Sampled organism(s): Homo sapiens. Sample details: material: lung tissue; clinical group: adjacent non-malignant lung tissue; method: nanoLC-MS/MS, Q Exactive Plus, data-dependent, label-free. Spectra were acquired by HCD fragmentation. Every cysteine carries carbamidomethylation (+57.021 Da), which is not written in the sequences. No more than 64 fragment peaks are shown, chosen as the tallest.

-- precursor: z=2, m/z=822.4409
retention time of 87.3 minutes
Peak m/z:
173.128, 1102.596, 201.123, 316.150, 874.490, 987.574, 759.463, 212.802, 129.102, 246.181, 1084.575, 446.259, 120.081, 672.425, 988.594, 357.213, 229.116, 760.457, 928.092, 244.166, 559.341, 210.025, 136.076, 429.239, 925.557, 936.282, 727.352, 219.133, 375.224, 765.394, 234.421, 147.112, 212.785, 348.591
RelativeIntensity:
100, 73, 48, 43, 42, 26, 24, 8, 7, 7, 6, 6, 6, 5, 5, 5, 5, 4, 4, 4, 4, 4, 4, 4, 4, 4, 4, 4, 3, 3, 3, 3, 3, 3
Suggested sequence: (carb)-NRNLDLDSIIAEVK isolated at M+1
Confidence: 0.90
PTMs: carbamylation on the N-terminus; Molecular formula: C69H119N21O25; Calculated monoisotopic mass: 1641.8686 Da; Intensity explained: 86%; Order not shown by the fragments: N1-L4
Peak identities: 147.11 -> y1; 246.18 -> y2; 375.22 -> y3; 446.26 -> y4; 559.34 -> y5; 672.43 -> y6; 759.46 -> y7; 874.49 -> y8; 987.57 -> y9; 1102.60 -> y10; 129.10 -> y1-18; 357.21 -> y3-18; 429.24 -> y4-17; 1084.58 -> y10-18; 173.13 -> int(SI-28); 201.12 -> int(SI); 229.12 -> int(LD); 316.15 -> int(LDS)